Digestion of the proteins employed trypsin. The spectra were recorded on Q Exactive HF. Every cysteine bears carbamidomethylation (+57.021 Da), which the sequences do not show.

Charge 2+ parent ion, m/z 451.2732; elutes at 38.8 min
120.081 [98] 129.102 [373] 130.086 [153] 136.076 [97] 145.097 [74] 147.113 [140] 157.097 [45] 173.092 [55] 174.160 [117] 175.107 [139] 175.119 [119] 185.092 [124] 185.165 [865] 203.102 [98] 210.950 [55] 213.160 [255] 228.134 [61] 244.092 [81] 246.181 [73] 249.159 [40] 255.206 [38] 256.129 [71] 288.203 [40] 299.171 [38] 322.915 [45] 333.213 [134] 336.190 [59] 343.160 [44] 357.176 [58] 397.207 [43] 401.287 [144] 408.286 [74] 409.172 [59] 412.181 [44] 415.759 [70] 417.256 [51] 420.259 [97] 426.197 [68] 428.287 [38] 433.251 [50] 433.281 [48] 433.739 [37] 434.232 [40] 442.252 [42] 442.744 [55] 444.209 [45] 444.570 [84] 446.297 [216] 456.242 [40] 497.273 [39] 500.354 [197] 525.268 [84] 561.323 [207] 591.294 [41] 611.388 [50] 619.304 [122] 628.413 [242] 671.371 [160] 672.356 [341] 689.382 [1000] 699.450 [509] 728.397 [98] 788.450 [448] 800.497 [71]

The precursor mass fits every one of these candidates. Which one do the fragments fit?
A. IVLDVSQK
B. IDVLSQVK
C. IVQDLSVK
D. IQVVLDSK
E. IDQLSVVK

Candidate C. A count of matched b and y ions gives 4 for A, 3 for B, 9 for C, 3 for D and 4 for E.

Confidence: confident, 99%
Ions assigned: 129.102 y1-H2O, 130.086 y1-NH3, 147.113 y1, 185.165 a2, 213.160 b2, 228.134 int VQ, 244.092 int QD, 246.181 y2, 333.213 y3, 336.190 y6-H2O++, 343.160 int VQD, 357.176 int QDL, 428.287 y4-H2O, 444.209 int QDLS, 446.297 y4, 456.242 b4, 561.323 y5, 671.371 y6-H2O, 672.356 y6-NH3, 689.382 y6, 788.450 y7